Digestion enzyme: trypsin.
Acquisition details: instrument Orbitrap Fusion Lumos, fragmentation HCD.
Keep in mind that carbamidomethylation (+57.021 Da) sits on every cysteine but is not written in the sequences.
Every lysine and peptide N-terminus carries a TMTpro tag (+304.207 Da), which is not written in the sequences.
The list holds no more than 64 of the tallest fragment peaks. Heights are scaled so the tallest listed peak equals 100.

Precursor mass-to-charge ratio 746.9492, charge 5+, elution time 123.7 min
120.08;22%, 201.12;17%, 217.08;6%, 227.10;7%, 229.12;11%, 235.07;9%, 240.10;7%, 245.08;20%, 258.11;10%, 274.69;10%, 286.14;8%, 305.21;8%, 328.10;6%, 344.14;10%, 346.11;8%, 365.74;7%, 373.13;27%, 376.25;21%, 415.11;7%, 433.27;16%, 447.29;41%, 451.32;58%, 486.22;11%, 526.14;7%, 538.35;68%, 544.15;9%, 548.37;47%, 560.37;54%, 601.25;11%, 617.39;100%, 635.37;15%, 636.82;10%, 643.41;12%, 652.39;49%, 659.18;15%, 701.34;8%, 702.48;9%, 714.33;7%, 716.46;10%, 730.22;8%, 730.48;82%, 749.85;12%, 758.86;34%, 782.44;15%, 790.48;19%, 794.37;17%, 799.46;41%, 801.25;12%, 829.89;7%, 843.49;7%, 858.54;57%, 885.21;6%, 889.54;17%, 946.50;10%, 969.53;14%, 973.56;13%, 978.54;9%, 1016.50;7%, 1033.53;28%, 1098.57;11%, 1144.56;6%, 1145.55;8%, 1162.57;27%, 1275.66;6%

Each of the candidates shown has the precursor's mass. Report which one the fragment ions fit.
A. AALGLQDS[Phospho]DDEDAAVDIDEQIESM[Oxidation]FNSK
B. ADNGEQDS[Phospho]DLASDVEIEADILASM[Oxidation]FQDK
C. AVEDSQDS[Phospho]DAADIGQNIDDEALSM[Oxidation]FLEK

AALGLQDS[Phospho]DDEDAAVDIDEQIESM[Oxidation]FNSK, choice A.

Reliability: 99%
Fragment ions: 120.08: imm. F | 201.12: internal-DI-CO | 217.08: internal-ES | 229.12: internal-DI | 235.07: internal-SM[Oxidation] | 240.10: internal-EQ-H2O | 245.08: internal-DE | 258.11: internal-EQ | 286.14: internal-AVD | 305.21: cleaved tag | 344.14: internal-DID | 373.13: internal-DEQ | 376.25: b1 | 447.29: b2 | 451.32: y1 | 486.22: internal-IDEQ | 538.35: y2 | 560.37: b3 | 617.39: b4 | 635.37: y3-NH3 | 652.39: y3 | 702.48: a5 | 730.48: b5 | 782.44: y4-NH3 | 799.46: y4 | 858.54: b6 | 946.50: y5 | 969.53: y6-CH4SO | 973.56: b7 | 1016.50: y6-NH3 | 1033.53: y6 | 1098.57: y7-CH4SO | 1144.56: y7-H2O | 1145.55: y7-NH3 | 1162.57: y7 | 1275.66: y8